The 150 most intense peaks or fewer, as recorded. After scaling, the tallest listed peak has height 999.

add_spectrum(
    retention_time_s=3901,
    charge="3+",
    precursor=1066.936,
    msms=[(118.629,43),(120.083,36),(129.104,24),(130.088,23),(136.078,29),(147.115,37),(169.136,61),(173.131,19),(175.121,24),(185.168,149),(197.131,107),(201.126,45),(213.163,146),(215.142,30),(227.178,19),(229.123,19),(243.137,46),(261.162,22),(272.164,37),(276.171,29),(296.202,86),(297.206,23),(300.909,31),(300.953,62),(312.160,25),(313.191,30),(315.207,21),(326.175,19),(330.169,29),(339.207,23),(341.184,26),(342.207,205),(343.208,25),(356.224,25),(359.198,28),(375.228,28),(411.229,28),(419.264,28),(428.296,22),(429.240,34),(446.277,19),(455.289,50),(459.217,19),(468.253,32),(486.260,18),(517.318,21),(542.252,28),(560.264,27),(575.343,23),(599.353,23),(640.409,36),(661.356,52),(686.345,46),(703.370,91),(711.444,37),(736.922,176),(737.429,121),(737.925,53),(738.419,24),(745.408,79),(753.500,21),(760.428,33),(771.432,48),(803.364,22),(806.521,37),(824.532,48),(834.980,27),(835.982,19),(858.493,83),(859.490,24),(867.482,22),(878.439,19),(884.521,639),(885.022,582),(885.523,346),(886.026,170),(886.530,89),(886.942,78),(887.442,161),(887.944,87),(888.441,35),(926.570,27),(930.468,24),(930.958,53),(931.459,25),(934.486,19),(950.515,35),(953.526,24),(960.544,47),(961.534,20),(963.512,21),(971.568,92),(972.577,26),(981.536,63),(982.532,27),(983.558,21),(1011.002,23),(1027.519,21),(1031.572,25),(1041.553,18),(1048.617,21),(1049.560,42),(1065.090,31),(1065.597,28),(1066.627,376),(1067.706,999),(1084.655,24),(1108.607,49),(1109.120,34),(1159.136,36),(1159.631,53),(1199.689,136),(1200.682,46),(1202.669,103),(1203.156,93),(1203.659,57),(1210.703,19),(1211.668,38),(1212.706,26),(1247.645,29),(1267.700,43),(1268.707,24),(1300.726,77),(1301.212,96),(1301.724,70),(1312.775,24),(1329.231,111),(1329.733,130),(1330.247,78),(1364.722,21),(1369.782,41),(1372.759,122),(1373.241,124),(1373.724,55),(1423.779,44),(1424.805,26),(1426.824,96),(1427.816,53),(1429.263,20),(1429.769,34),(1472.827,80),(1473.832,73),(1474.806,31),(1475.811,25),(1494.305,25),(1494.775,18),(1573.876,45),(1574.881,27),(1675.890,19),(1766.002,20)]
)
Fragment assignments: 129.104 = y1-18, 130.088 = y1-17, 136.078 = Y immonium, 147.115 = y1, 185.168 = a2, 201.126 = y2-17, 213.163 = b2, 312.160 = int ELS-18, 330.169 = int ELS, 341.184 = int SGPV, 342.207 = b3, 343.208 = b3+i, 356.224 = int IEL, 359.198 = int TVTG, 455.289 = b4, 599.353 = b6, 661.356 = y6, 760.428 = y7, 960.544 = y9, 983.558 = b10, 1065.090 = y20(2+), 1065.597 = y20(2+)+i, 1108.607 = y21(2+), 1159.136 = y22(2+), 1159.631 = y22(2+)+i, 1202.669 = y23(2+), 1210.703 = y11, 1211.668 = b24-17(2+), 1267.700 = y12, 1268.707 = y12+i, 1300.726 = y25(2+), 1329.231 = y26(2+), 1329.733 = y26(2+)+i, 1372.759 = y27(2+), 1429.263 = y28(2+), 1429.769 = y28(2+)+i, 1766.002 = y17
Rank 1: VIELSGPVSTSYTVTGNLLGHISIVSNEIAK
Conf.: highly likely, 90%
Modifications: none; From protein: 3'-5' exoribonuclease YhaM (yhaM, A0A1D2JT56); Organism: Brochothrix thermosphacta; Neutral mass: 3197.786 Da; Stretches of unproven order: V1-I2, P7-V8, Y12-V14, T15-L19, H21-I22, S23-I24, S26-A30

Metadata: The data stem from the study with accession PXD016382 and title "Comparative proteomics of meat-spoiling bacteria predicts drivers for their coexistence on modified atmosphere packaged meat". The sample: material: bacterial cells; medium: meat simulation medium; time: exponential growth phase. Proteins were cut into peptides with trypsin. Tandem mass spectra were obtained on Q Exactive HF-X by means of HCD fragmentation.